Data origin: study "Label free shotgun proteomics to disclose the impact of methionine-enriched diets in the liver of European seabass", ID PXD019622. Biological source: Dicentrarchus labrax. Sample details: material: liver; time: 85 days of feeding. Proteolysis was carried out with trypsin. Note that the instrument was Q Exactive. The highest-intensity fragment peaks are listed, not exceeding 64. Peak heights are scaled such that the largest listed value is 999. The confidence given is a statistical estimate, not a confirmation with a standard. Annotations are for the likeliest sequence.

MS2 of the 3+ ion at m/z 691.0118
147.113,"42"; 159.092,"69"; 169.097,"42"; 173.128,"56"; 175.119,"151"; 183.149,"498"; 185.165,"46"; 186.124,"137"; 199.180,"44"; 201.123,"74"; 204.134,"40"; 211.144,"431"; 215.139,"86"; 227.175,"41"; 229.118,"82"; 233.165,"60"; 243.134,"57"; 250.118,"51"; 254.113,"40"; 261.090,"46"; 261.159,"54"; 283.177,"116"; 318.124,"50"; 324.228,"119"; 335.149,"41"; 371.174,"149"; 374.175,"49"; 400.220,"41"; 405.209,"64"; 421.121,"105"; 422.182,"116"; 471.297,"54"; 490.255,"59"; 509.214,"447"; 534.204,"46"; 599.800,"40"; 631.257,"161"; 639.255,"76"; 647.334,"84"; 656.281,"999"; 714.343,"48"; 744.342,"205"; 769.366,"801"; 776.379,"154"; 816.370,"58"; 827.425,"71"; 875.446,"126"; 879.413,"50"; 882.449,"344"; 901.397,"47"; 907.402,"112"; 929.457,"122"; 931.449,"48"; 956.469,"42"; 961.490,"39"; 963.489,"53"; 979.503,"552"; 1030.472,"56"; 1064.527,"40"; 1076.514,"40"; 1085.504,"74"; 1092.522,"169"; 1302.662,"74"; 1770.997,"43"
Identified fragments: 175.119: y1, 335.149: y2, 422.182: y3, 509.214: y4, 656.281: y5, 769.366: y6, 882.449: y7, 979.503: y8, 490.255: y8 2+, 186.124: b2, 283.177: b3, 816.370: b7, 929.457: b8, 1092.522: b9, 1302.662: b11, 318.124: y2-NH3, 639.255: y5-NH3, 961.490: y8-H2O, 169.097: b2-NH3, 1064.527: a9, 183.149: PL-CO internal, 199.180: LL-CO internal, 211.144: PL internal, 215.139: EL-CO internal, 227.175: LL internal, 233.165: LF-CO internal, 243.134: EL internal, 261.090: ME internal, 261.159: LF internal, 324.228: PLL internal, 371.174: PLC[Carbamidomethyl] internal, 374.175: MEL internal, 421.121: C[Carbamidomethyl]ME internal, 471.297: PLLF internal, 534.204: LC[Carbamidomethyl]ME internal, 631.257: PLC[Carbamidomethyl]ME internal, 744.342: PLC[Carbamidomethyl]MEL internal
Best hit: GKPLC[Carbamidomethyl]MELYPLLFSSC[Carbamidomethyl]R, probability 99%
Modifications: carbamidomethylation on C5 and carbamidomethylation on C16
Chemical formula: C92H147N23O25S3
Calculated monoisotopic mass: 2070.0101 Da
Matched intensity: 80%
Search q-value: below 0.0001
Neutral mass: 2070.014 Da
Stretches of unproven order: G1-K2, L4-E7